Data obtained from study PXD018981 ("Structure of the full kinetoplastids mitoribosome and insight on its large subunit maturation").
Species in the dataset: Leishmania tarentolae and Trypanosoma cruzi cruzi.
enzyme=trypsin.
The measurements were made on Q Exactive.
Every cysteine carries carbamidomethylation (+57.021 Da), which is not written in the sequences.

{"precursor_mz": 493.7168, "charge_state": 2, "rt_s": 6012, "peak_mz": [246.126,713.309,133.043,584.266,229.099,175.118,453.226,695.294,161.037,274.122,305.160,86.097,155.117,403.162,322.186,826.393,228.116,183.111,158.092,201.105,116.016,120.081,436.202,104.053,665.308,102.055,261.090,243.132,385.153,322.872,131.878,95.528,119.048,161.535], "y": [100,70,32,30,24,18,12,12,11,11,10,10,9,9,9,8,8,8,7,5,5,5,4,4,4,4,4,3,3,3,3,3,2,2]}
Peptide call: CLEMMFR, very high, 99%
Modifications: only the fixed ones
Chemical formula: C41H67N11O11S3
Monoisotopic mass: 985.4184 Da
Matched intensity: 81%
Bond coverage: 6 of 6
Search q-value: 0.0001
Neutral mass: 985.419 Da
Order not fixed by the main ion series: none
Marked peaks: 246.13 is a2; 713.31 is y5; 133.04 is a1; 584.27 is y4; 175.12 is y1; 453.23 is y3; 695.29 is y5-18; 274.12 is b2; 305.16 is y2-17; 86.10 is imm. L/I; 403.16 is b3; 322.19 is y2; 826.39 is y6; 158.09 is y1-17; 120.08 is imm. F; 436.20 is y3-17; 104.05 is imm. M; 102.06 is imm. E; 261.09 is int. EM; 243.13 is int. LE; 385.15 is b3-18